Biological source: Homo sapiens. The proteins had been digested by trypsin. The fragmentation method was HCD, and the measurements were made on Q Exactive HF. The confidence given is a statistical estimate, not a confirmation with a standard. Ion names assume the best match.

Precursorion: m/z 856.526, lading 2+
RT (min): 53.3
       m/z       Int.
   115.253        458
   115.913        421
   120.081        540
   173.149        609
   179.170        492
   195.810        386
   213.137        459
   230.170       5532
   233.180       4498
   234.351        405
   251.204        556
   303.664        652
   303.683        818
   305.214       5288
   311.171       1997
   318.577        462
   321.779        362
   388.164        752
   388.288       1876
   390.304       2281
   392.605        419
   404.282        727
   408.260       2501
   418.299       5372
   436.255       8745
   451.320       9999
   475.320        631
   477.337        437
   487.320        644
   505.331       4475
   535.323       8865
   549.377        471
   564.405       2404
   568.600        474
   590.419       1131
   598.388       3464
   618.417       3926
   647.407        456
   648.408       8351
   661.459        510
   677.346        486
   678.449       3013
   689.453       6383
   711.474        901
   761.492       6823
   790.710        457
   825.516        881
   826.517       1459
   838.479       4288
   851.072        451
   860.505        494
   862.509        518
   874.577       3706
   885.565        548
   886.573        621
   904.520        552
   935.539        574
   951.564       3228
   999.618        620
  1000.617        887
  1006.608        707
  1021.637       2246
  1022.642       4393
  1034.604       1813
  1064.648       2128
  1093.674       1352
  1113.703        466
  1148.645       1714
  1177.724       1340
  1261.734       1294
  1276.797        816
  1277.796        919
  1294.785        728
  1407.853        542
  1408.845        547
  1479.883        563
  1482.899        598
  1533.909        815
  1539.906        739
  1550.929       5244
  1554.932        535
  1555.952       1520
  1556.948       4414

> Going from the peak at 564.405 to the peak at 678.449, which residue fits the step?
Delta = 114.044; match: asparagine (N) (residue mass 114.043).

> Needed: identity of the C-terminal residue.
That is lysine (K).

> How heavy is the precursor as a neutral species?
The expression (m/z − 1.00728) × 2 evaluates to 1711.037 Da.

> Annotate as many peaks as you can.
305.214 is tag ion, 388.164 is LC[Carbamidomethyl]N internal, 408.260 is a1, 436.255 is b1, 451.320 is y1, 535.323 is b2, 564.405 is y2, 648.408 is b3, 678.449 is y3, 761.492 is b4, 838.479 is y4, 874.577 is b5, 951.564 is y5, 1006.608 is a6, 1034.604 is b6, 1064.648 is y6, 1148.645 is b7, 1177.724 is y7, 1261.734 is b8, 1276.797 is y8, 1277.796 is y8 iso1

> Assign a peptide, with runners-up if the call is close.
[TMTpro]-MVILLC[Carbamidomethyl]NLK[TMTpro] (confidence 99%)

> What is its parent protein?
Aminoacyl tRNA synthase complex-interacting multifunctional protein 1 (AIMP1, Q12904), residues 206 to 214.

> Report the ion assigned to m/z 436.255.
Peak at m/z 436.255, assigned b1: the first residue (M), charge 1+.